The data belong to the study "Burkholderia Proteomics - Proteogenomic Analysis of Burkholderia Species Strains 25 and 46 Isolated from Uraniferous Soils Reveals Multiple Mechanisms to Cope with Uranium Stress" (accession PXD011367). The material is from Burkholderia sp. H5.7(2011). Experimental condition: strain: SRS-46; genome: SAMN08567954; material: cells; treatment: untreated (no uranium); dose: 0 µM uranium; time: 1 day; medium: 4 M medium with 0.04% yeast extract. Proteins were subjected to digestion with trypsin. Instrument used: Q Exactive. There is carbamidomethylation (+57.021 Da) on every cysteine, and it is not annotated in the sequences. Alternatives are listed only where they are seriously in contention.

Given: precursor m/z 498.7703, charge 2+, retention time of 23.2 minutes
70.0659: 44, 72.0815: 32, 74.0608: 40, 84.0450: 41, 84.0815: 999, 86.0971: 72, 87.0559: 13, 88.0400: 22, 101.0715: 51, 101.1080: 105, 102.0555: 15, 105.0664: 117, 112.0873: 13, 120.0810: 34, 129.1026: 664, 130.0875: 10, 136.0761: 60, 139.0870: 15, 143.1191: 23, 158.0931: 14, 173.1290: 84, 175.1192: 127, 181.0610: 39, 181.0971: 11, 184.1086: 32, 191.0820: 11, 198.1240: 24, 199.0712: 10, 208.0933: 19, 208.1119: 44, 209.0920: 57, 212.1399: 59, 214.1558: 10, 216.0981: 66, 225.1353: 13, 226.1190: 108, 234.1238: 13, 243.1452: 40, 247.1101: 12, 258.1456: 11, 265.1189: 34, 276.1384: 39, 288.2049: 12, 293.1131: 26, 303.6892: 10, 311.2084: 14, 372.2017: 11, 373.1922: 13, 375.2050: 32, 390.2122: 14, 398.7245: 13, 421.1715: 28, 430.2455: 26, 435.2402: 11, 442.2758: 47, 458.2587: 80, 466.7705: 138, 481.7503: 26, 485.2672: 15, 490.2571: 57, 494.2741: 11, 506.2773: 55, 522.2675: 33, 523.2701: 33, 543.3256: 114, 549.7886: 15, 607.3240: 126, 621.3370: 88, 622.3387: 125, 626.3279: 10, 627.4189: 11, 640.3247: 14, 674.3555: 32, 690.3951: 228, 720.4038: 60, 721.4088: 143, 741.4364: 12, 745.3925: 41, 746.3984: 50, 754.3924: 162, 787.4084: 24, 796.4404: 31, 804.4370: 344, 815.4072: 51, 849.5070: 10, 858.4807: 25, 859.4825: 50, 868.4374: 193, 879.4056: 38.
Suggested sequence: KNFTAM[Oxidation]LR
Conf.: 99%
Modified residues: oxidation on M6 | Precursor mass error: +3.8 ppm | Intensity explained: 52% | Backbone bonds with an ion: 7 of 7 | Precursor neutral mass: 995.526 Da | Order taken from the database: none
Peak assignments:
ion	m/z
imm(T)	74.0608
imm(K-17)	84.0815
imm(L/I)	86.0971
imm(N)	87.0559
a1	101.1080
imm(R-17)	112.0873
imm(F)	120.0810
y1-17	158.0931
y1	175.1192
b2-18	225.1353
b2-17	226.1190
b2	243.1452
y2	288.2049
b3-18	372.2017
b3-17	373.1922
b3	390.2122
y3	435.2402
y4-64	442.2758
precursor-64^2	466.7705
precursor-17^2	490.2571
y4	506.2773
y5-64	543.3256
y5	607.3240
y6-64	690.3951
y6	754.3924
y7-64	804.4370
y7	868.4374